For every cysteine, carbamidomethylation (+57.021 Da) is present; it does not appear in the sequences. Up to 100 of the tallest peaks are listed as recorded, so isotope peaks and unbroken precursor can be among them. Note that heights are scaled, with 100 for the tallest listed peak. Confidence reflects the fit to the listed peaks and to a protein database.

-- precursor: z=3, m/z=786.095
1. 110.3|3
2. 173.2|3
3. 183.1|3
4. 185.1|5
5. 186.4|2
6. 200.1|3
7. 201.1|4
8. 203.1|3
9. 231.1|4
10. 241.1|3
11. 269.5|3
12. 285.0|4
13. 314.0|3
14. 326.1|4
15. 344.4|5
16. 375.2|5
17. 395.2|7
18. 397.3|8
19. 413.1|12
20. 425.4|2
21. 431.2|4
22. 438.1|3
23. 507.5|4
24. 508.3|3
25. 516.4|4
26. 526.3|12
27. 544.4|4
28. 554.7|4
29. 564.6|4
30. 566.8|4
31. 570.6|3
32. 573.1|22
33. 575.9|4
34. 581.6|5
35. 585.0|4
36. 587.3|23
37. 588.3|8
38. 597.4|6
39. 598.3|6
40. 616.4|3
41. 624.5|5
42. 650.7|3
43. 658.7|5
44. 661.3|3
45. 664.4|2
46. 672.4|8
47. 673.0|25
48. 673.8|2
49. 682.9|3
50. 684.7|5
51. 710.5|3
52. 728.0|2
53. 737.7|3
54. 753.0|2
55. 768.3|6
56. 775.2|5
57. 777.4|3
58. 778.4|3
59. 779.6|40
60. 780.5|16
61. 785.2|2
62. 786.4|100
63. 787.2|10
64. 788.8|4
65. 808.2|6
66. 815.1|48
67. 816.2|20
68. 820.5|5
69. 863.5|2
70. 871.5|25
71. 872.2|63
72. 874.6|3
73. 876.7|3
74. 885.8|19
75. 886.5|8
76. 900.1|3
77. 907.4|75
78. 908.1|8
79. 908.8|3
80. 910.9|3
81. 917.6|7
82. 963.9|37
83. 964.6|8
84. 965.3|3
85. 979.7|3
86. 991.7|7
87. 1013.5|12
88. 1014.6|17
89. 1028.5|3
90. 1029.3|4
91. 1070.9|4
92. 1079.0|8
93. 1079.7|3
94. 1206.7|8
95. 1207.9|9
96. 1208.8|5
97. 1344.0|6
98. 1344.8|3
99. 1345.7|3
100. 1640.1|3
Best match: EATELALANVAEGGRPYGAVIVR
Confidence: low, 50%
Alternatives: EATEIALANVAEGGRPYGAVIVR - low, 50%
I/L variants: identical fragment masses.
Measured neutral mass: 2355.263 Da
Identified fragments, taking the likeliest candidate: 173.2 [a2], 183.1 [b2-H2O], 201.1 [b2], 413.1 [b4-H2O], 431.2 [b4], 526.3 [b5-H2O], 573.1 [y11^2+], 587.3 [a6], 673.0 [y13^2+], 777.4 [y7], 779.6 [y15^2+], 815.1 [y16^2+], 871.5 [y17^2+], 872.2 [b17^2+], 874.6 [y8], 907.4 [y18^2+], 963.9 [y19^2+], 1013.5 [y9-NH3], 1079.0 [y21^2+]

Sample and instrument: Source species: Methylorubrum extorquens PA1. Experimental condition: strain: PA1; material: bacterial cells; setting: in planta (Arabidopsis thaliana phyllosphere). Proteins were proteolysed with trypsin. These are HCD spectra acquired on Orbitrap Fusion. MS2 resolution: low (0.5 m/z tolerance).